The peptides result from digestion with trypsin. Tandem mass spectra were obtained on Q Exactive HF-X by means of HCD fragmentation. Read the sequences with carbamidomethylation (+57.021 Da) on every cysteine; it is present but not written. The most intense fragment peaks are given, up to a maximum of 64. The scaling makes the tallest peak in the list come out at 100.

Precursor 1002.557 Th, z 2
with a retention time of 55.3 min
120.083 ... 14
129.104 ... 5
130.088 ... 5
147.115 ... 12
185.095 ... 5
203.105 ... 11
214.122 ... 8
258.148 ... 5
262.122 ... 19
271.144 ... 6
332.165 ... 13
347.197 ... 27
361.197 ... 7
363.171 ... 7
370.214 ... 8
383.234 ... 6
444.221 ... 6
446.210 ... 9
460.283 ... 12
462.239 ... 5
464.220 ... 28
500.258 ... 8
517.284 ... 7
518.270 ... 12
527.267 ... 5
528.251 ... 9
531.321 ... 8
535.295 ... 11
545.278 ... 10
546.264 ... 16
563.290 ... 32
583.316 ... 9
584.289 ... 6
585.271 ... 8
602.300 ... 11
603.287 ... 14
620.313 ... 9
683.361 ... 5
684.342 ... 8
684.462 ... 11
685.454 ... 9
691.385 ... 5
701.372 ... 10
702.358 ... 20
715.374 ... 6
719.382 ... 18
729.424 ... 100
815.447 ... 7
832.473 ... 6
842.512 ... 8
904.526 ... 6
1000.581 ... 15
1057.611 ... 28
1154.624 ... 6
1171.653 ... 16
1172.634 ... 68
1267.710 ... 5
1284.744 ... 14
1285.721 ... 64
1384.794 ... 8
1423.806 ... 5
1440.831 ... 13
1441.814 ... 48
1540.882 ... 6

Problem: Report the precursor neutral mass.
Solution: Multiplying (m/z − 1.00728) by 2 gives a neutral mass of 2003.099 Da.

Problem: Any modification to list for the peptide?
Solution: Yes, it has deamidation on N9.

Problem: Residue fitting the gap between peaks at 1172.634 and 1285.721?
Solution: Measured gap 113.087 versus residue mass 113.084: a match to leucine or isoleucine (L/I).

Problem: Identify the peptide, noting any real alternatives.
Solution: TTFNVGVIN(deam)GGTIPTAIAEK [0.98]

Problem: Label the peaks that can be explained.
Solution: {"y(1)": 147.115, "y(3)": 347.197, "y(4)": 460.283, "y(5)": 531.321, "y(7)": 729.424, "y(8)": 842.512, "y(10)": 1000.581, "y(11)": 1057.611, "y(12)": 1172.634, "y(13)": 1285.721, "y(14)": 1384.794, "y(15)": 1441.814, "y(16)": 1540.882, "b(2)": 203.105, "b(4)": 464.220, "b(5)": 563.290, "b(6)": 620.313, "b(7)": 719.382, "b(8)": 832.473, "y(1)-H2O": 129.104, "y(1)-NH3": 130.088, "y(2)-H2O": 258.148, "y(12)-H2O": 1154.624, "y(13)-H2O": 1267.710, "y(15)-H2O": 1423.806, "b(2)-H2O": 185.095, "b(3)-H2O": 332.165, "b(4)-H2O": 446.210, "b(5)-H2O": 545.278, "b(5)-NH3": 546.264, "b(6)-H2O": 602.300, "b(6)-NH3": 603.287, "b(7)-H2O": 701.372, "b(7)-NH3": 702.358, "b(8)-NH3": 815.447, "a(5)": 535.295, "a(7)": 691.385, "int(NV)": 214.122, "int(FN)": 262.122, "int(NVG)": 271.144, "int(TFN)": 363.171, "int(NVGV)": 370.214, "int(IPTA)": 383.234, "int(TFNV)": 462.239, "int(PTAIAE)": 583.316, "imm F": 120.083}

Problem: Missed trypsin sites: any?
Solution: No missed cleavages.

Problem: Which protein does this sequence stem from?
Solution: Peptidase M20 dimerisation domain-containing protein (BTBSAS_40148, A0A2X0QK87, Brochothrix thermosphacta), residues 247 to 266 (shared; other genes: 1).